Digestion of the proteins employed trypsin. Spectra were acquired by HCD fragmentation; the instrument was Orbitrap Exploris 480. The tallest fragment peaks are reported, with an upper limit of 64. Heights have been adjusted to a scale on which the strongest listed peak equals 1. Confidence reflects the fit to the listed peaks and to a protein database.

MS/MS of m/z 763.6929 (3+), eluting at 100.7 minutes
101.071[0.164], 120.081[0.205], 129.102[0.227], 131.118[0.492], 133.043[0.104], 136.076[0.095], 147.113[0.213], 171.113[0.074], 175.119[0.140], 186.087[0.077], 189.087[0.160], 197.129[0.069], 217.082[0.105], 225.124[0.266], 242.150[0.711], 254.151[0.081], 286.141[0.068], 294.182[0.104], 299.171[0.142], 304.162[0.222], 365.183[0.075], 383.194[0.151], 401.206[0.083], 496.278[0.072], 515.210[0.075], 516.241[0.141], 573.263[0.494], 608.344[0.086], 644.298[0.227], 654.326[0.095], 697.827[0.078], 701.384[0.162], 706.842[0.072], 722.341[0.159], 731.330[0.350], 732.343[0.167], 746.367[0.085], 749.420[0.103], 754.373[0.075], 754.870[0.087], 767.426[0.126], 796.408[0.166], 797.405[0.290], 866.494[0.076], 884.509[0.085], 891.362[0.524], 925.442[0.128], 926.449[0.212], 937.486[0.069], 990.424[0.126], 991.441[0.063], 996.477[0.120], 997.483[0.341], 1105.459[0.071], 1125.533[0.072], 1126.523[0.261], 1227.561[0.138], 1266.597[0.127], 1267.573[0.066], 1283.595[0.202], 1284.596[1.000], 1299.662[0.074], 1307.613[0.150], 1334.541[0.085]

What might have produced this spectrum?
EGITIATVVANDDVC(cam)SAGPDER (near certain)

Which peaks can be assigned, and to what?
| m/z | ion |
|---|---|
| 891.362 | y(8) |
| 573.263 | y(5) |
| 731.330 | y(7) |
| 644.298 | y(6) |
| 304.162 | y(2) |
| 383.194 | b(4)-H2O |
| 516.241 | y(4) |
| 175.119 | y(1) |
| 767.426 | b(8)-H2O |
| 990.424 | y(9) |
| 133.043 | immonium C(cam) |
| 884.509 | b(9) |
| 1334.541 | y(12) |
| 401.206 | b(4) |
| 866.494 | b(9)-H2O |
| 496.278 | b(5)-H2O |
| 1105.459 | y(10) |

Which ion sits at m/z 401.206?
The peak at m/z 401.206 is assigned to b(4), which represents the first 4 residues (EGIT), charge 1+.

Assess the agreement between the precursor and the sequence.
m/z (calc) = 763.6936; error = -1.0 ppm.

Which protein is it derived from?
PTS-dependent dihydroxyacetone kinase, dihydroxyacetone binding subunit (dhaK3, Q1MIG6, Rhizobium johnstonii), residues 125 to 146; it is shared, with other genes numbering 1.